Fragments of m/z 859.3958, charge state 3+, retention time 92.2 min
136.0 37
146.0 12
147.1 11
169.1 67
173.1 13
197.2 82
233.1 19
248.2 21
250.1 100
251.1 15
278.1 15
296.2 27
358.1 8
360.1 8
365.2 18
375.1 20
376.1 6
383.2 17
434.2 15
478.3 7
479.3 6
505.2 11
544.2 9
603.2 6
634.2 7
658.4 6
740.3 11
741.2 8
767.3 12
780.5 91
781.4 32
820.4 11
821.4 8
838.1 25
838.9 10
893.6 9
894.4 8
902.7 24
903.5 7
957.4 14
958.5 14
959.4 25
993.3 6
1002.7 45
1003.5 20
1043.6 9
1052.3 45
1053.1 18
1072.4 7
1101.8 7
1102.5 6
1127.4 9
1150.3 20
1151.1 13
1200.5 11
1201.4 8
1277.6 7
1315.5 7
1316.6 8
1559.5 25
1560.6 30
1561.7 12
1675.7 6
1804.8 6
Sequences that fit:
1. NYPVVSIEDPFDQDHWEAWTK, 99%
Intensity explained: 51%
Bond coverage: 17 of 20
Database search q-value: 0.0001
Precursor neutral mass: 2575.166 Da
Order not shown by the fragments: N1-Y2, P10-F11, Q13-D14
Peaks accounted for: y1 = 147.1 | y2 = 248.2 | y3 = 434.2 | y4 = 505.2 | y5 = 634.2 | y6 = 820.4 | y7 = 957.4 | y9 = 1200.5 | y10 = 1315.5 | y10++ = 658.4 | y12++ = 780.5 | y13++ = 838.1 | y14++ = 902.7 | y15++ = 959.4 | y16++ = 1002.7 | y17++ = 1052.3 | y18++ = 1101.8 | y19++ = 1150.3 | y19+++ = 767.3 | b2 = 278.1 | b3 = 375.1 | y14-H2O++ = 893.6 | b3-NH3 = 358.1 | a2 = 250.1 | Imm-Y = 136.0 | b3 isotope = 376.1 | y9 isotope = 1201.4

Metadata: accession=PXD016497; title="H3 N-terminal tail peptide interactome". Sample species: Xenopus laevis. The sample: material: egg extract; extract: biotinylated H3.3 N-terminal tail peptide pull-down, streptavidin beads. Proteolysis: trypsin. Tandem mass spectra were obtained on Orbitrap Fusion by means of HCD fragmentation. Expect fragment mass errors of up to 0.5 m/z.